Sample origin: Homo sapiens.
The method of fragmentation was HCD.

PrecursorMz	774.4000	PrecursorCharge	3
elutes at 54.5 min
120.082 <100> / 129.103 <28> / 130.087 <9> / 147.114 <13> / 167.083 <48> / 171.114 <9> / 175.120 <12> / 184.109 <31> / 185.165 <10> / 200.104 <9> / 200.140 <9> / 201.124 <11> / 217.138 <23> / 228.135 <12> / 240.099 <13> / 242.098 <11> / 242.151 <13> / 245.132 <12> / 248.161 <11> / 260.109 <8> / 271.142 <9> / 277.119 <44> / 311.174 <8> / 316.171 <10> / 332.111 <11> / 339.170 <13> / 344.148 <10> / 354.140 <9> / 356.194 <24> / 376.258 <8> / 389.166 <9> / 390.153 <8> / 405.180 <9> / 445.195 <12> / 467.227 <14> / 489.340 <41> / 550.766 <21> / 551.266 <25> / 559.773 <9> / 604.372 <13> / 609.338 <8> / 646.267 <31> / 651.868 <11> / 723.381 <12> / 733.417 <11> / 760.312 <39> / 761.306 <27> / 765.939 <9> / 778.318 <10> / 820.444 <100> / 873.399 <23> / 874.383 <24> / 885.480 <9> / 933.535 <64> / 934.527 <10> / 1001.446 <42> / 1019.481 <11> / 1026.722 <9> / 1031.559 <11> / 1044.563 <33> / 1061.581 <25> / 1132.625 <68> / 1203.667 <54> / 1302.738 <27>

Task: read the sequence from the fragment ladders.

The precursor m/z of 774.4000 at charge 3+ translates to a neutral mass of 2320.178 Da.

y ladder, starting at 19.018 for water plus a proton, read from the C-terminus:
y1 147.114: +128.096 = K
y2 248.161: +101.047 = T
y3 376.258: +128.097 = K
y4 489.340: +113.082 = L/I
y5 604.372: +115.032 = D
y6 733.417: +129.045 = E
y7 820.444: +87.027 = S
y8 933.535: +113.091 = L/I
y9 1061.581: +128.046 = Q
y10 1132.625: +71.044 = A
y11 1203.667: +71.042 = A
y12 1302.738: +99.071 = V
Delta mass, final y ion to intact peptide (MH+): 1018.45 = a gap that this step does not resolve

Starting from a proton (1.007), the b series reads from the N-terminus:
b2 260.109: +259.102 = a gap that could be C(+57.02) + V, or M + Q
b? 778.318: +518.209 = a gap that this step does not resolve

Across the two ladders, b 778.318 to the complement of y 1302.738: 241.14 = a gap that could be L/I + Q

That gives [259.102 Da][518.209 Da][241.14 Da]VAAQLSEDLKTK; these steps do not settle the rest. Each L may be isoleucine.

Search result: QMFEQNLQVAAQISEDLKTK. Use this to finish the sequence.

QM accounts for the 259.102 gap (calc. 259.099).
FEQN accounts for the 518.209 gap (calc. 518.213).
LQ accounts for the 241.14 gap (calc. 241.143).
Total: 2320.173 Da calculated, 2320.178 Da from the precursor.

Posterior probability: 99%
Matched peaks: 147.114 y1, 248.161 y2, 376.258 y3, 489.340 y4, 604.372 y5, 733.417 y6, 820.444 y7, 933.535 y8, 1061.581 y9, 1132.625 y10, 1203.667 y11, 1302.738 y12, 651.868 y12^2, 1031.559 y18^2, 260.109 b2, 778.318 b6, 1019.481 b8, 129.103 y1-H2O, 130.087 y1-NH3, 1044.563 y9-NH3, 242.098 b2-H2O, 389.166 b3-H2O, 390.153 b3-NH3, 646.267 b5-H2O, 760.312 b6-H2O, 761.306 b6-NH3, 873.399 b7-H2O, 874.383 b7-NH3, 1001.446 b8-H2O, 171.114 VA internal, 200.104 AQ internal, 200.140 NL-CO internal, 201.124 IS internal, 228.135 NL internal, 242.151 LQ internal, 271.142 AAQ internal, 277.119 FE internal, 332.111 SED internal, 356.194 QNL internal, 405.180 FEQ internal, 445.195 ISED internal, 120.082 F immonium